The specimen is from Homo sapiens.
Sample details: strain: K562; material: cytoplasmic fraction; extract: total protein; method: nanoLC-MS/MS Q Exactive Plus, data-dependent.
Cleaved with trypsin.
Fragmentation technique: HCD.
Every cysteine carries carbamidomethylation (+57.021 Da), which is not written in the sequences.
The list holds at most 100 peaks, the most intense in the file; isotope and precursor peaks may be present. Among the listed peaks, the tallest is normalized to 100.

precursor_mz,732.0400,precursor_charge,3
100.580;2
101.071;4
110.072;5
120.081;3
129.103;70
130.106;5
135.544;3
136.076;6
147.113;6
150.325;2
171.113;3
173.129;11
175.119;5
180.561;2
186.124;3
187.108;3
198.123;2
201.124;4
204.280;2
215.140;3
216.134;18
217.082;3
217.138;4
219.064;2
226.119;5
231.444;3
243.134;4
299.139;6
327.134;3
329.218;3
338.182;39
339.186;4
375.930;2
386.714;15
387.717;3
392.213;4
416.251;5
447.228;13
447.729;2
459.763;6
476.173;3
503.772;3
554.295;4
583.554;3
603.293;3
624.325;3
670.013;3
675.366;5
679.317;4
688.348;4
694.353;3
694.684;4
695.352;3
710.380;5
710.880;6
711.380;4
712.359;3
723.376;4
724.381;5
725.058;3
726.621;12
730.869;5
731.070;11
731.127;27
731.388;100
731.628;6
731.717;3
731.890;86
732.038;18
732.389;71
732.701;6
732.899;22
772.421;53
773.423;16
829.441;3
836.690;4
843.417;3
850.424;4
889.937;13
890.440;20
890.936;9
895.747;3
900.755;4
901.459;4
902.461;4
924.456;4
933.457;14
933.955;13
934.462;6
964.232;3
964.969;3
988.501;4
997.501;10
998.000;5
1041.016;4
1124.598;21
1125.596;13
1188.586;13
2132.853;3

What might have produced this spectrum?
ISKSPDGAHLTWEPPSVTSGK [almost certain, 99%]

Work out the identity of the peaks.
110.07: imm(H), 129.10: y_1-18, 130.11: y_1-18 isotope, 147.11: y_1, 173.13: a_2, 186.12: y_2-18, 187.11: y_2-17, 198.12: internal SK-18, 201.12: b_2, 215.14: internal LT, 216.13: internal SK, 217.14: internal SK isotope, 329.22: b_3, 386.71: y_8(2+), 392.21: y_4, 416.25: b_4, 447.23: b_9(2+), 447.73: b_9(2+) isotope, 503.77: b_10(2+), 554.30: b_11(2+), 675.37: y_7, 694.35: y_20(3+), 694.68: y_20(3+) isotope, 732.04: prec(3+), 772.42: y_8, 773.42: y_8 isotope, 843.42: b_16-18(2+), 889.94: y_17(2+), 890.44: y_17(2+) isotope, 890.94: y_17(2+) 2nd isotope, 901.46: y_9, 902.46: y_9 isotope, 924.46: y_18-18(2+), 933.46: y_18(2+), 933.96: y_18(2+) isotope, 934.46: y_18(2+) 2nd isotope, 988.50: y_19-18(2+), 997.50: y_19(2+), 998.00: y_19(2+) isotope, 1041.02: y_20(2+), 1188.59: y_11